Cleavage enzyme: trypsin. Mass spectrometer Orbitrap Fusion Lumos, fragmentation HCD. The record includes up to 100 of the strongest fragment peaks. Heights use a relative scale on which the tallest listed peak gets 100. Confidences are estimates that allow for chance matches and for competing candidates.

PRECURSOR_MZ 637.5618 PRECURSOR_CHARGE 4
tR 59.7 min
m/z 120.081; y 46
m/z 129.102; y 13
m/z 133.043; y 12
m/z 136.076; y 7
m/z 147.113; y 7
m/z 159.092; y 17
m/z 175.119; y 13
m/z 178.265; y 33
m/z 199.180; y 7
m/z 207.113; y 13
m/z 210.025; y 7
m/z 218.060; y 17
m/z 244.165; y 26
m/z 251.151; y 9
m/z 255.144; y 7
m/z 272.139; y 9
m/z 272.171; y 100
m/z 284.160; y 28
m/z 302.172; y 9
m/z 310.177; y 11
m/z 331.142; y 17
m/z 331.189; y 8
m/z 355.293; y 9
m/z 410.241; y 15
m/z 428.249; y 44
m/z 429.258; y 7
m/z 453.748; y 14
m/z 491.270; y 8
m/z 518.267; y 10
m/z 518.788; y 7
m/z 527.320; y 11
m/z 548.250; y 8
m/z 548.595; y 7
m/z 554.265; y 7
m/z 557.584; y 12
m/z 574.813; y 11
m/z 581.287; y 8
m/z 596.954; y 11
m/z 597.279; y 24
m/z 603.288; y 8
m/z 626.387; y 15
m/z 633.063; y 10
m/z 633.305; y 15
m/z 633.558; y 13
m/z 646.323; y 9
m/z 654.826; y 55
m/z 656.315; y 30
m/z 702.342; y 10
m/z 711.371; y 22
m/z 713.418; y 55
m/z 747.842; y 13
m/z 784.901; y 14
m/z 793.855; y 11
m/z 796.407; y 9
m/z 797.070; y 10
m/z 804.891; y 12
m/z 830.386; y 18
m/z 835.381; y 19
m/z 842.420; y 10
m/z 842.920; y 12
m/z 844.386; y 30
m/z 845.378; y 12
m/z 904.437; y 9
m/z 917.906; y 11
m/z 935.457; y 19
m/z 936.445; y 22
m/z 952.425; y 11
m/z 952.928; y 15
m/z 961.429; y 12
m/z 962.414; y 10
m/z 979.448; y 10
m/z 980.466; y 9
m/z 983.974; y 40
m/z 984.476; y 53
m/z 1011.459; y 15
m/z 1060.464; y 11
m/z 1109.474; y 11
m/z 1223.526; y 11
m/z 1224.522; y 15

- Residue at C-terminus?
  Arginine (R)

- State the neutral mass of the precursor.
  2546.218 Da, where the mass equals 4 times (m/z − 1.00728).

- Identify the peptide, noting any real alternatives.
  C[Carbamidomethyl]GIIHPGEDFLC[Carbamidomethyl]LEGKEFNRR, 99%

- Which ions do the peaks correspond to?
  175.119: y1 | 453.748: y7(2+) | 518.267: y8(2+) | 574.813: y9(2+) | 654.826: y10(2+) | 711.371: y11(2+) | 784.901: y12(2+) | 842.420: y13(2+) | 935.457: y15(2+) | 983.974: y16(2+) | 656.315: y16(3+) | 796.407: y20(3+) | 218.060: b2 | 331.142: b3 | 581.287: b5 | 979.448: b9 | 646.323: y10-NH3(2+) | 961.429: b9-H2O | 747.842: b13-H2O(2+) | 133.043: a1 | 633.063: parent-H2O(4+) | 633.305: parent-NH3(4+) | 428.249: internal-LEGK | 120.081: immonium F | 633.558: parent-NH3(4+)+i | 842.920: y13(2+)+i | 984.476: y16(2+)+i

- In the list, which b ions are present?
  b2, b3, b5 and b9.

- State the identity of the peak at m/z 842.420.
  The ion observed at m/z 842.420 is y13(2+). It represents the last 13 residues (DFLCLEGKEFNRR), charge 2+.

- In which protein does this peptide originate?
  Plasma membrane calcium-transporting ATPase 2 (Atp2b2, Q9R0K7), residues 700 to 720.

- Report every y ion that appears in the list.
  y1, y7, y8, y9, y10, y11, y12, y13, y15, y16 and y20.